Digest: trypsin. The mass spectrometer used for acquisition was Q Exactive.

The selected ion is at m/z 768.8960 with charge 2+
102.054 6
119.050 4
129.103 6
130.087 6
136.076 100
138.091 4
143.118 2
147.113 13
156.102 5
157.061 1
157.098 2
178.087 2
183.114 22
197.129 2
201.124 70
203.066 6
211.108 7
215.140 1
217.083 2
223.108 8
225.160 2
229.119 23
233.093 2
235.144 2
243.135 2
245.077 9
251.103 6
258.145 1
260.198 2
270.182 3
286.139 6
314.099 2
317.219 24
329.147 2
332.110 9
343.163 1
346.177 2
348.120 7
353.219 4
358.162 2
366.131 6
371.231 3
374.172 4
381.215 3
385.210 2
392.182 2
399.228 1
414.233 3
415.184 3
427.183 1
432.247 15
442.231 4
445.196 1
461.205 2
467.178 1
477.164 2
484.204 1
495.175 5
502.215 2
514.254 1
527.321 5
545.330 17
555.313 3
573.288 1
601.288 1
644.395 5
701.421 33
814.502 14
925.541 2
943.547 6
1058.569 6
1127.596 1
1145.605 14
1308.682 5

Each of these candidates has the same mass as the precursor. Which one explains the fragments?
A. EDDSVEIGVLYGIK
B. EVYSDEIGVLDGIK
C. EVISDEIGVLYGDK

It is B, EVYSDEIGVLDGIK. b and y ions that find a matching peak: 4 for A, 14 for B and 3 for C.

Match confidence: high
Peak labels: y1 at 147.113 | y2 at 260.198 | y3 at 317.219 | y4 at 432.247 | y5 at 545.330 | y6 at 644.395 | y7 at 701.421 | y8 at 814.502 | y9 at 943.547 | y10 at 1058.569 | y11 at 1145.605 | y12 at 1308.682 | b2 at 229.119 | b3 at 392.182 | y1-H2O at 129.103 | y1-NH3 at 130.087 | y4-H2O at 414.233 | y5-H2O at 527.321 | y9-H2O at 925.541 | y11-H2O at 1127.596 | b2-H2O at 211.108 | b3-H2O at 374.172 | b4-H2O at 461.205 | a1 at 102.054 | a2 at 201.124 | int GV at 157.098 | int SD at 203.066 | int EI-CO at 215.140 | int DE-CO at 217.083 | int YS-CO at 223.108 | int YS-H2O at 233.093 | int EI at 243.135 | int DE at 245.077 | int YS at 251.103 | int IGV at 270.182 | int LDG at 286.139 | int SDE-H2O at 314.099 | int SDE at 332.110 | int YSD-H2O at 348.120 | int DEI at 358.162 | int YSD at 366.131 | int GVLD at 385.210 | int EIGV at 399.228 | int DEIG at 415.184 | int SDEI at 445.196 | int YSDE at 495.175 | Imm-Y at 136.076